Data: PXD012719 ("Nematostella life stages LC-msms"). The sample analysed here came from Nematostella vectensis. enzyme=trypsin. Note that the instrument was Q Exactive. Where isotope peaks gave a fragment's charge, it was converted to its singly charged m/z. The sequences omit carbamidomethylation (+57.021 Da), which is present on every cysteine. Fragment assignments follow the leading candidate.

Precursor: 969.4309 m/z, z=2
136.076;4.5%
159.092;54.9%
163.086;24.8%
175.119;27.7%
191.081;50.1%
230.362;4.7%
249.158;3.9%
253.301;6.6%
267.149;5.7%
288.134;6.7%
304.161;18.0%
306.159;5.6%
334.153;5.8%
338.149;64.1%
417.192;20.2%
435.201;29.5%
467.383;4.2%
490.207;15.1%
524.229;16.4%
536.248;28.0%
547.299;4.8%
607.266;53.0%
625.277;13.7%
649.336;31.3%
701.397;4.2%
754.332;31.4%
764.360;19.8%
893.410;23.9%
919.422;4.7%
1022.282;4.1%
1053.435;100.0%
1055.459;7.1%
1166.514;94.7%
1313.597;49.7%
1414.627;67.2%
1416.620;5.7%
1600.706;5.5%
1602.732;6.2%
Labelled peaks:
1053.435	y8
1166.514	y9
1414.627	y11
338.149	b2
159.092	imm W
607.266	b4-H2O
191.081	b1
1313.597	y10
754.332	b5-H2O
649.336	y5
435.201	y3
536.248	y4
175.119	y1
163.086	a1
893.410	y7
417.192	y3-H2O
764.360	y6
304.161	y2
524.229	b3
625.277	b4
288.134	internal WT
334.153	internal FW
306.159	internal FW-CO
1600.706	y12
Candidates, best first:
- (carb)-FFWTFLCEDLTMER: very likely, 90%
Modifications: carbamylation on the N-terminus | Chemical formula: C89H124N20O25S2 | Calculated monoisotopic mass: 1936.8488 Da | Error: -0.8 ppm | Share of listed intensity explained: 91% | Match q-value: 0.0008 | From protein: Uncharacterized protein (NEMVEDRAFT_v1g243058, A7S5T2) | Protein positions: 126-139 | Precursor neutral mass: 1936.847 Da | Order not fixed by the main ion series: none